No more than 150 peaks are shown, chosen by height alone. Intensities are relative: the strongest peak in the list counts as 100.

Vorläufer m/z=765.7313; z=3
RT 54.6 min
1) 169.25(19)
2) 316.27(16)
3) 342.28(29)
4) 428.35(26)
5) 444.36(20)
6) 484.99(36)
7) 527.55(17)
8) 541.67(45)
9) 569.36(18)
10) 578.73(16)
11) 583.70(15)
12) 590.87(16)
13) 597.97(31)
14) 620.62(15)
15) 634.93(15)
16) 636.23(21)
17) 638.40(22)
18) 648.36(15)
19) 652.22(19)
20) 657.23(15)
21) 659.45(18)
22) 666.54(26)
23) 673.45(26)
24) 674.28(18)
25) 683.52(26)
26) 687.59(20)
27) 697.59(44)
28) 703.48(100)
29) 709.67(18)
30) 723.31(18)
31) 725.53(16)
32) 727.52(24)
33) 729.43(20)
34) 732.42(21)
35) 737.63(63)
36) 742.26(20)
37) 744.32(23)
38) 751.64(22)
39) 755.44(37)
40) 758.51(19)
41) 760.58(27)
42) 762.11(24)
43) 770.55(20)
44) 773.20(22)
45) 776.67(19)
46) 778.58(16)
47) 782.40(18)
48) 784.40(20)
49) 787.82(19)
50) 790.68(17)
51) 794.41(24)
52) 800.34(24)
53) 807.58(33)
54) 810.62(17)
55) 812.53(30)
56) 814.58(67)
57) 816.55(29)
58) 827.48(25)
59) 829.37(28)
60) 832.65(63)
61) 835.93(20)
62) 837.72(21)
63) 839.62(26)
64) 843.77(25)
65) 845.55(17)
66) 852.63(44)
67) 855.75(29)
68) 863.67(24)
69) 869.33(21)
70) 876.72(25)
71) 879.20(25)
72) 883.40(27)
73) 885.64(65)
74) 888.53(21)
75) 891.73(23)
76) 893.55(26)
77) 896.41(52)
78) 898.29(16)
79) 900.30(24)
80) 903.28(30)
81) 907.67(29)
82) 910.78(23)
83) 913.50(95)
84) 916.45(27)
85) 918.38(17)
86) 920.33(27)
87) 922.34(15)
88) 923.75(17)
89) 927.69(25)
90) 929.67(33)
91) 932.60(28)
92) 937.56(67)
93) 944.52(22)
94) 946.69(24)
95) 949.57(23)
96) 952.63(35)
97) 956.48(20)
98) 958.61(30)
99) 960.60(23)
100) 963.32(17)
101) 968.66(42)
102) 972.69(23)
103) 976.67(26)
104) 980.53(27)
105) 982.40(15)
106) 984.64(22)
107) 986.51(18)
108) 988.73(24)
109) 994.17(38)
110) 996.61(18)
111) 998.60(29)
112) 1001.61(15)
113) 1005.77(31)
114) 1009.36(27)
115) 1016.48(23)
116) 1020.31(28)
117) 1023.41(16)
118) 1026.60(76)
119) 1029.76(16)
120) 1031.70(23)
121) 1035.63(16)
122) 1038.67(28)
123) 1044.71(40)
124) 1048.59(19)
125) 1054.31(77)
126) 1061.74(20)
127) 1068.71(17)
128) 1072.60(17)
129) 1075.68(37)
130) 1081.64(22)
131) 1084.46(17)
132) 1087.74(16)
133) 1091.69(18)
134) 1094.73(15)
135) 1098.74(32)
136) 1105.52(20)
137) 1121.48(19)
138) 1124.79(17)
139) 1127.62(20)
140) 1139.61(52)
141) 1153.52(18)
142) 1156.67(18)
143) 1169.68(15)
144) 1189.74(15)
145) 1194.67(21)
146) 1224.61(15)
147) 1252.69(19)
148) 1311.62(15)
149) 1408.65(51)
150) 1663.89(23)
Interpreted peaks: 342.28 y3; 569.36 y5; 703.48 y19^3+; 729.43 b7; 755.44 y13^2+; 794.41 y7-H2O; 812.53 y7; 832.65 y15^2+; 896.41 y16^2+; 913.50 y8; 968.66 b18-H2O^2+; 1005.77 y18^2+; 1026.60 y9; 1054.31 y19^2+; 1139.61 y10; 1156.67 b11; 1252.69 y11; 1663.89 y15
ID: GMPAFKPGEKILLTENNLHDA
Probability: 0.99
Monoisotopic mass: 2294.1729 Da
Mass error: -0.4 ppm
Intensity explained: 20%
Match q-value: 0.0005
Protein: Anamorsin (CIAPIN1, A0A6J0TYQ2)
Protein positions: 289-309
Observed mass: 2294.172 Da
Order not fixed by the main ion series: G1-M2, A4-F5, E9-K10, E15-N16, N17-L18, H19-A21

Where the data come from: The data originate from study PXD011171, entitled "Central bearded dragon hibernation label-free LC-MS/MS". The sample originates from Pogona vitticeps. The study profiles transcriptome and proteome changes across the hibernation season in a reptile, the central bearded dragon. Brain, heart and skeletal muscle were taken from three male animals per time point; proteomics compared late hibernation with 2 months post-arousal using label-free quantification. Proteins were subjected to digestion with trypsin. Measured on Orbitrap Fusion Lumos. Expect fragment mass errors of up to 0.5 m/z.